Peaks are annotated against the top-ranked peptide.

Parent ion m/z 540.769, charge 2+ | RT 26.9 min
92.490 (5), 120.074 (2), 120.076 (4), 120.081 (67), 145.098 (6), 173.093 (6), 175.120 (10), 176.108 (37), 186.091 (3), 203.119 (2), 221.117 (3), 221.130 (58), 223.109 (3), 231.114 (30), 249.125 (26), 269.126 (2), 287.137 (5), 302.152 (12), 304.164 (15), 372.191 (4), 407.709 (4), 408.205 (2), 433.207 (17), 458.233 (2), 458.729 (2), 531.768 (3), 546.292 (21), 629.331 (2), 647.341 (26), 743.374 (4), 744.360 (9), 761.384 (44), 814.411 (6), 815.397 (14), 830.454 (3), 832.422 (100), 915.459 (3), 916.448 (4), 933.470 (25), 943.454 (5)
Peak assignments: y1 (175.120), y2 (304.164), y3 (433.207), y4 (546.292), y5 (647.341), y6 (761.384), y7 (832.422), y8 (933.470), b2 (249.125), y2-17 (287.137), y5-18 (629.331), y6-18 (743.374), y6-17 (744.360), y6-18^2 (372.191), y7-18 (814.411), y7-17 (815.397), y7-18^2 (407.709), y7-17^2 (408.205), y8-18 (915.459), y8-17 (916.448), y8-18^2 (458.233), y8-17^2 (458.729), b2-18 (231.114), b3-18 (302.152), a2 (221.130), p-18^2 (531.768), int TA-28 (145.098), int TA (173.093), imm. F (120.081)
Putative peptide: FTANTIEER
Confidence: 99%
Modifications: none
Molecular formula: C46H73N13O17
Calculated mass: 1079.5247 Da
Intensity explained: 88%
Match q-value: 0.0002
Measured neutral mass: 1079.523 Da

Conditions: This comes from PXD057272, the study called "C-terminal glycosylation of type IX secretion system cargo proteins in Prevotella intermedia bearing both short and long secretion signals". Sample species: Prevotella intermedia ATCC 25611 = DSM 20706. Sample details: strain: ATCC 25611; medium: brain-heart infusion and tryptic soy broth with hemin, vitamin K and cysteine; time: 24 h growth. Proteins were proteolysed with trypsin. Spectra were acquired by HCD fragmentation; the instrument was Orbitrap Fusion Lumos.